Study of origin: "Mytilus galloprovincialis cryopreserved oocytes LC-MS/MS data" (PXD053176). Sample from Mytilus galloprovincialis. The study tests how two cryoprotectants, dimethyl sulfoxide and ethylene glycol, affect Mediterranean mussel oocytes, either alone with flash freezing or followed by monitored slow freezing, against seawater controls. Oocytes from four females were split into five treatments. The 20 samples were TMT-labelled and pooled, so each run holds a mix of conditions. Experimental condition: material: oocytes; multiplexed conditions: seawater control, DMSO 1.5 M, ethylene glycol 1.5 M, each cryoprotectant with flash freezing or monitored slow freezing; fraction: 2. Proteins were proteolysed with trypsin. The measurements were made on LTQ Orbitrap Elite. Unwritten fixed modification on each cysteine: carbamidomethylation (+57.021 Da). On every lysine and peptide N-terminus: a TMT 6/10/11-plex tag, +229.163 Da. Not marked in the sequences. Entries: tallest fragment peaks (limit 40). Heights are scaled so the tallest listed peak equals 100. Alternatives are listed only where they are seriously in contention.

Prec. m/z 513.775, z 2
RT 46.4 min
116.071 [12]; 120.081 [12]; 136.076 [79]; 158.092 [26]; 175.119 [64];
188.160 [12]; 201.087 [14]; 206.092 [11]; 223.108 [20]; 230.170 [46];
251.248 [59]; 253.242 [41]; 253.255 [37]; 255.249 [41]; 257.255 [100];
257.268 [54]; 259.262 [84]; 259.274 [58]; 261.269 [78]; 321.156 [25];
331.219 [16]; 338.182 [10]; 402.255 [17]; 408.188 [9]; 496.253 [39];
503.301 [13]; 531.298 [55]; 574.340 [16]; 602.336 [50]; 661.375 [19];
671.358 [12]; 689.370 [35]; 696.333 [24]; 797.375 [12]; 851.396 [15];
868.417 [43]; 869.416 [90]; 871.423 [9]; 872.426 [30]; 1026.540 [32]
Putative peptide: TAEASYR
Probability: 99%
PTMs: only the fixed ones
Formula: C41[13C]4H72N11[15N]O15
Calculated monoisotopic mass: 1025.5345 Da
Intensity explained: 41%
Cleavages seen: 6 of 6
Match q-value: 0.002
Fragment assignments: 136.076 -> imm Y | 158.092 -> y1-NH3 | 175.119 -> y1 | 230.170 -> cleaved tag | 321.156 -> y2-NH3 | 331.219 -> b1 | 338.182 -> y2 | 402.255 -> b2 | 408.188 -> y3-NH3 | 496.253 -> y4 | 503.301 -> a3 | 531.298 -> b3 | 574.340 -> a4 | 602.336 -> b4 | 661.375 -> a5 | 671.358 -> b5-H2O | 689.370 -> b5 | 696.333 -> y6 | 1026.540 -> parent